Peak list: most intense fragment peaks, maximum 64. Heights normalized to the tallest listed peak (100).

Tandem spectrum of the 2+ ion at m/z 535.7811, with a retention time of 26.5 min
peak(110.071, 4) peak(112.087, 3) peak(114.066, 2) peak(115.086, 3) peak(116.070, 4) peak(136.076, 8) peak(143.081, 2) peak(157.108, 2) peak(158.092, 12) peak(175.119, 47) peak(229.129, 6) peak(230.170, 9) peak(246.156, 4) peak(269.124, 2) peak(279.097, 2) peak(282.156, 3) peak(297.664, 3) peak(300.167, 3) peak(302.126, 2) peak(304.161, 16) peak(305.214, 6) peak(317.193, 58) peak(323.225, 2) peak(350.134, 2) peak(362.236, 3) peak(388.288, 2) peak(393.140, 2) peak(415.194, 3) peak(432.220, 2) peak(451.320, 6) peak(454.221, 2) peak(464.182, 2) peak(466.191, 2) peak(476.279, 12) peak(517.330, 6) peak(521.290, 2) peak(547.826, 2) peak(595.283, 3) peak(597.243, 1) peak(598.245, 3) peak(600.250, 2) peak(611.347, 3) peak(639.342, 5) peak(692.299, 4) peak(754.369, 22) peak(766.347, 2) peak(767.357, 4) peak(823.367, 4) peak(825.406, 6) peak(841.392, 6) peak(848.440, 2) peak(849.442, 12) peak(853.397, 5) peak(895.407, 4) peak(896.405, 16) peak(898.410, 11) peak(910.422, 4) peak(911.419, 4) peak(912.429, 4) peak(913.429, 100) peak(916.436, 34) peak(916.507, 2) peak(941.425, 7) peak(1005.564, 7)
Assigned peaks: {"y1+": 175.119, "y2+": 246.156, "y3+": 317.193, "y4+": 432.220, "y5+": 595.283, "b1+": 362.236, "b2+": 476.279, "b3+": 639.342, "b4+": 754.369, "b5+": 825.406, "y1-H2O+": 157.108, "y1-NH3+": 158.092, "y2-NH3+": 229.129, "y3-NH3+": 300.167, "y4-NH3+": 415.194, "y6-NH3+": 692.299, "a3+": 611.347, "int(YDA)": 350.134, "int(NYD)": 393.140, "immonium R-NH3": 112.087, "immonium Y": 136.076, "whole tag": 305.214}
What it could be:
  [TMTpro]-GNYDAAR, 99%
Chemical formula: C39[13C]7H72N12[15N]2O15; Calculated monoisotopic mass: 1069.5477 Da; Bond coverage: 6 of 6; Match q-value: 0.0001; Source protein: Serum amyloid A-3 protein (Saa3, P04918); Species: Mus musculus; Observed mass: 1069.548 Da

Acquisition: The sample under study is from Mus musculus. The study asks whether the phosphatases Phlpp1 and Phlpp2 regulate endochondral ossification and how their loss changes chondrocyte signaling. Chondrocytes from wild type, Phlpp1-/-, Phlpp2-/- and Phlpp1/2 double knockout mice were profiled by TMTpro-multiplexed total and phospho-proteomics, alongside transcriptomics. Recorded for this sample: material: chondrocytes; extract: total protein (unenriched); fraction: 04. Digestion was done with trypsin. These spectra were measured on Orbitrap Fusion Lumos.